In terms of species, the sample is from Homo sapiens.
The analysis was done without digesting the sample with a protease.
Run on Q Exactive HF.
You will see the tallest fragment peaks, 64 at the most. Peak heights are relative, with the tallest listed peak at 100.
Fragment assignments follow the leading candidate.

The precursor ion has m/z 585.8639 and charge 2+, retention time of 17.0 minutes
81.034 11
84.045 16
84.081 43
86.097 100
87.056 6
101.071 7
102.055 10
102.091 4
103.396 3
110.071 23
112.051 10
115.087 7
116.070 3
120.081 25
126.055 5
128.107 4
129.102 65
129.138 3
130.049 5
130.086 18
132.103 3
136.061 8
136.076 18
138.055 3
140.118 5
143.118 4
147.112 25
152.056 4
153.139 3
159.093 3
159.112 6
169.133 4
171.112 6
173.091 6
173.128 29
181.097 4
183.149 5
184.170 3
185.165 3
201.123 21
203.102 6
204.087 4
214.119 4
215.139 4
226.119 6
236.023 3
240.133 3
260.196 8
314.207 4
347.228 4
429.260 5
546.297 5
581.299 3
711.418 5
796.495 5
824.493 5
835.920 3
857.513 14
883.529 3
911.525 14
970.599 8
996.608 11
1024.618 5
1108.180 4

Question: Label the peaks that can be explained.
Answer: 147.112 is y1, 260.196 is y2, 347.228 is y3, 857.513 is y8, 429.260 is y8^2, 970.599 is y9, 201.123 is b2, 314.207 is b3, 711.418 is b7, 824.493 is b8, 911.525 is b9, 1024.618 is b10, 129.102 is y1-H2O, 130.086 is y1-NH3, 173.128 is a2, 883.529 is a9, 84.081 is Imm-K-NH3, 86.097 is Imm-L/I

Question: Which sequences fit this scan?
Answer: SIIPRGSLSLK
Posterior probability: 99%
Lower-ranked matches: nothing close